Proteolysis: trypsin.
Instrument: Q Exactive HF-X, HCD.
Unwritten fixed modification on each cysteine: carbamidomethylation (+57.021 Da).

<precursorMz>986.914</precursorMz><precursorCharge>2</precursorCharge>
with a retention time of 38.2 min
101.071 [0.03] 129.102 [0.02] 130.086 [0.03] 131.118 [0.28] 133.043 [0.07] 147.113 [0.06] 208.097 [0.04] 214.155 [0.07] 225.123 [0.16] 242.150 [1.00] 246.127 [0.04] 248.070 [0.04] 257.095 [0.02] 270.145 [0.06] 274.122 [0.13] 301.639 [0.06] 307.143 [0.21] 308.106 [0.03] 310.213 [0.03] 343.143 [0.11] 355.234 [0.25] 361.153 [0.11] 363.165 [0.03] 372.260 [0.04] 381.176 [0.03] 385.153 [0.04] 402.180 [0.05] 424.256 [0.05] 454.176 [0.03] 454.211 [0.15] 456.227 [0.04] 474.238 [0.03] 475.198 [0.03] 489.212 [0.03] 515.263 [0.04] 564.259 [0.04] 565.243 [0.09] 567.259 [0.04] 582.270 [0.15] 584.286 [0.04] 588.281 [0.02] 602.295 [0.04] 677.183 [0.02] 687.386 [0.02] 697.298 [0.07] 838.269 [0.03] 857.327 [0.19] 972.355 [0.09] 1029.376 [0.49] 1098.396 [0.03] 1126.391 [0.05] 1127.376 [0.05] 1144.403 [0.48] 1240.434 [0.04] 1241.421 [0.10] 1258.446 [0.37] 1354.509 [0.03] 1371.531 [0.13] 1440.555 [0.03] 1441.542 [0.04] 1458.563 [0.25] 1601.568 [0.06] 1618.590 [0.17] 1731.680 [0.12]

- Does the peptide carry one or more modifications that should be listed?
  Yes. Mods: deamidation on N8.

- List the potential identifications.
  LQLCSLNN(deam)GDCDQFCK
Match confidence: 0.99

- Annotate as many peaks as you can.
  immonium Q (101.071), y1-H2O (129.102), y1-NH3 (130.086), immonium C(cam) (133.043), y1 (147.113), a2 (214.155), b2-NH3 (225.123), b2 (242.150), internal LC-CO (246.127), internal CS (248.070), internal LC (274.122), y2 (307.143), internal FC (308.106), internal LCS-H2O (343.143), b3 (355.234), internal LCS (361.153), internal QLC (402.180), y3 (454.211), internal LCSL (474.238), internal CSLN (475.198), internal QLCS (489.212), b4 (515.263), y4-H2O (564.259), y4-NH3 (565.243), y4 (582.270), b5-H2O (584.286), b5 (602.295), y5 (697.298), y6 (857.327), y7 (972.355), y8 (1029.376), y9-H2O (1126.391), y9-NH3 (1127.376), y9 (1144.403), y10-H2O (1240.434), y10-NH3 (1241.421), y10 (1258.446), y11-NH3 (1354.509), y11 (1371.531), y12-H2O (1440.555), y12-NH3 (1441.542), y12 (1458.563), y13-NH3 (1601.568), y13 (1618.590), y14 (1731.680)

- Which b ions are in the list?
  b2, b3, b4 and b5.

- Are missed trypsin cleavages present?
  None were missed.